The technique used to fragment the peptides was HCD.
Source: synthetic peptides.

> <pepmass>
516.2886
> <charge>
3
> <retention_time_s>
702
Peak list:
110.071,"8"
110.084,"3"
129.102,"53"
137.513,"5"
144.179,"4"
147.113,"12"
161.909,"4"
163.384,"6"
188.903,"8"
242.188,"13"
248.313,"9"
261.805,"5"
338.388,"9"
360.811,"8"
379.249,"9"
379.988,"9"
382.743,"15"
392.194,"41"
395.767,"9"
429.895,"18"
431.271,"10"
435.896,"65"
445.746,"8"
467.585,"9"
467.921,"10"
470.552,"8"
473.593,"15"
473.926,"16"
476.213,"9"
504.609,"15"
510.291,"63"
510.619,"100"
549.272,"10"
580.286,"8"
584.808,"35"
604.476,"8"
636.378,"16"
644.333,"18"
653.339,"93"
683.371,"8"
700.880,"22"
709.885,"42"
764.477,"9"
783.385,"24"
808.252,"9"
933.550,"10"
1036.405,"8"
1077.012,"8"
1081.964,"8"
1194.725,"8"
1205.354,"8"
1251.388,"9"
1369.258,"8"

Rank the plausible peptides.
{"KLHTGVKPHIC[+57.0215]EK": "high, 99%"}

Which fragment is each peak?
| m/z | ion |
|---|---|
| 147.11 | y1+ |
| 549.27 | y4+ |
| 783.39 | y6+ |
| 392.19 | y6++ |
| 584.81 | y10++ |
| 653.34 | y11++ |
| 435.90 | y11+++ |
| 709.89 | y12++ |
| 473.59 | y12+++ |
| 242.19 | b2+ |
| 379.25 | b3+ |
| 636.38 | b6+ |
| 764.48 | b7+ |
| 382.74 | b7++ |
| 431.27 | b8++ |
| 700.88 | b12++ |
| 129.10 | y1-H2O+ |
| 644.33 | y11-H2O++ |
| 510.29 | precursor-H2O+++ |
| 510.62 | precursor-NH3+++ |
| 110.07 | H immonium |
| 473.93 | y12+++ M+1 |